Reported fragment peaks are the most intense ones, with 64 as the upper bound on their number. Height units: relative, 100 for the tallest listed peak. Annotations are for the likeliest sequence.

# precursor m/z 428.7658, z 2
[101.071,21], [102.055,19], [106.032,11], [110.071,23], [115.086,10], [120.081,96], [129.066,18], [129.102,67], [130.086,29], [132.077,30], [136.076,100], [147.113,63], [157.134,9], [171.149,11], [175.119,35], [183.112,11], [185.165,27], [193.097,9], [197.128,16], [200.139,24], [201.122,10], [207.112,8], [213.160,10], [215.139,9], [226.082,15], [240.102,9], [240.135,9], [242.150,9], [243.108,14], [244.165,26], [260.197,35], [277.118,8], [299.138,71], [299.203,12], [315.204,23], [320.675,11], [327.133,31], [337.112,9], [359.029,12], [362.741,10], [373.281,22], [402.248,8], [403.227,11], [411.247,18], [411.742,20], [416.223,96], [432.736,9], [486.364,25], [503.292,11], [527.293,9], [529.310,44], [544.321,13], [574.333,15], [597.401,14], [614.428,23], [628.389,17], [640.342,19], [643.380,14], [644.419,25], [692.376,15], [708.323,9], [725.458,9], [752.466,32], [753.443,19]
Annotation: 147.113: y1, 260.197: y2, 373.281: y3, 486.364: y4, 614.428: y5, 243.108: b2, 129.102: y1-18, 130.086: y1-17, 597.401: y5-17, 299.203: y5-17^2, 725.458: y6-17, 226.082: b2-17, 101.071: immonium Q
Best candidate: NQQLLLK
Confidence: 0.99
Modifications: none
Formula: C38H69N11O11
Mass error: -0.9 ppm
Matched intensity: 24%
Bonds covered: 5 of 6
Observed mass: 855.517 Da

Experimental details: Enzyme used for proteolysis: trypsin. MS2 spectra: HCD, acquired on Orbitrap Exploris 480.